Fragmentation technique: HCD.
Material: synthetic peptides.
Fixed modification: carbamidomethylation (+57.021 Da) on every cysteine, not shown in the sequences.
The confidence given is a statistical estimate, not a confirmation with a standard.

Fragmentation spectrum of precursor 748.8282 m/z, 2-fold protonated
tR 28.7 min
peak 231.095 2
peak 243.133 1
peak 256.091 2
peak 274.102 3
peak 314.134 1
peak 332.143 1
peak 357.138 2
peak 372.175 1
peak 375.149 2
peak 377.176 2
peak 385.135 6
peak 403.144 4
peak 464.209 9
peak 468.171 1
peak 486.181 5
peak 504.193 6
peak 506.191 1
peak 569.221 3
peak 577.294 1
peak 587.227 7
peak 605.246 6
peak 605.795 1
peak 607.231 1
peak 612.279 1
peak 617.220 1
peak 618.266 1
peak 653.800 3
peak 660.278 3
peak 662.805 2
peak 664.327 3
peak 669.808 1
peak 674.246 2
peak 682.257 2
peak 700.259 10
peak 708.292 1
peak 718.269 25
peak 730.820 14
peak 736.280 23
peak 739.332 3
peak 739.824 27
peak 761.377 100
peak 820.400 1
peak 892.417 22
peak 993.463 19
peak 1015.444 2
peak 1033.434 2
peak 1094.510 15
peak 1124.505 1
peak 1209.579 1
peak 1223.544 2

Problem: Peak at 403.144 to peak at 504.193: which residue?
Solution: A difference of 101.049 is observed; it matches threonine (T), residue mass 101.048.

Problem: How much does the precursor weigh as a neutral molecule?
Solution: 1495.642 Da, the result of (m/z minus 1.00728) times 2.

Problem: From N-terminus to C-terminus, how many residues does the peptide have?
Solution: 14 residues.

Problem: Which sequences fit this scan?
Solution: GDTETTMPSISSDR 0.99

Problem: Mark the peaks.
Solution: 377.176: y3; 464.209: y4; 577.294: y5; 664.327: y6; 761.377: y7; 892.417: y8; 993.463: y9; 1094.510: y10; 1223.544: y11; 612.279: y11(2+); 662.805: y12(2+); 274.102: b3; 403.144: b4; 504.193: b5; 736.280: b7; 653.800: y12-H2O(2+); 256.091: b3-H2O; 385.135: b4-H2O; 486.181: b5-H2O; 587.227: b6-H2O; 718.269: b7-H2O; 1015.444: b10-H2O; 375.149: a4; 739.824: precursor-H2O(2+); 231.095: internal TE; 314.134: internal TET-H2O; 332.143: internal TET

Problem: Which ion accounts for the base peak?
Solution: At m/z 761.377 the ion is y7, which denotes the last 7 residues (PSISSDR), charge 1+.

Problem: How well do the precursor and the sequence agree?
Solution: m/z (calc) = 748.8303; error = -2.8 ppm.

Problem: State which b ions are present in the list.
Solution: b3, b4, b5 and b7.